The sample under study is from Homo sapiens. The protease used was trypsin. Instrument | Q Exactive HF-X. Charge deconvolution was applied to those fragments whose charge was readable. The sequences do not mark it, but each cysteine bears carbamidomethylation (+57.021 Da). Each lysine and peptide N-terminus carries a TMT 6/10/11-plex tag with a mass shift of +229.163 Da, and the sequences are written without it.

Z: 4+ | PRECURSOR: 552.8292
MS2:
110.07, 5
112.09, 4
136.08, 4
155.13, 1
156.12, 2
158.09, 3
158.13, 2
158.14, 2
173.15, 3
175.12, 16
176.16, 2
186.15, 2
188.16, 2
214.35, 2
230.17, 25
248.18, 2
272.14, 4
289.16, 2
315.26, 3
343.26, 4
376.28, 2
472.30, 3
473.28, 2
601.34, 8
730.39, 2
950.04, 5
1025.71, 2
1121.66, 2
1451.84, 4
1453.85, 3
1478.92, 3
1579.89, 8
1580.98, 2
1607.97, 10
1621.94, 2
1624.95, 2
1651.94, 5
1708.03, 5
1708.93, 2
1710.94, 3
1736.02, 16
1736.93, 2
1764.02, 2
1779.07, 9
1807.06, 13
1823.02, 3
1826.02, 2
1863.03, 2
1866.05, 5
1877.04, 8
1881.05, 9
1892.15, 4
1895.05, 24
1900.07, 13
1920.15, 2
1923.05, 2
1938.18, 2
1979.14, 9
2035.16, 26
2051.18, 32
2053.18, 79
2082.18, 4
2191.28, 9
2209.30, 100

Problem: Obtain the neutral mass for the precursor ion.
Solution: Computed: 2207.288 Da. Method: (m/z − 1.00728) × 4.

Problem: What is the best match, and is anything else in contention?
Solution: LEEYKKEQAINR - 0.99

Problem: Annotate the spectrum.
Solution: 112.09: Imm-R-17, 136.08: Imm-Y, 158.09: y1-17, 175.12: y1, 230.17: cleaved tag, 272.14: y2-17, 289.16: y2, 315.26: a1, 343.26: b1, 472.30: b2, 473.28: y4, 601.34: b3, 730.39: y6, 1121.66: b5, 1478.92: b6, 1607.97: b7, 1708.03: a8, 1736.02: b8, 1779.07: a9, 1807.06: b9, 1866.05: y11, 1892.15: a10, 1920.15: b10

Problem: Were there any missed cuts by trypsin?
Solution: The missed-cleavage count is 2, with no cut after K5 and K6.

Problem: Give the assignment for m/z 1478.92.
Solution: m/z 1478.92 is due to b6, that is, the first 6 residues (LEEYKK), charge 1+.

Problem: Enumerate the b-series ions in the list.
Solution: b1, b2, b3, b5, b6, b7, b8, b9 and b10.

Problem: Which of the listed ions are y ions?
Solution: y1, y2, y4, y6 and y11.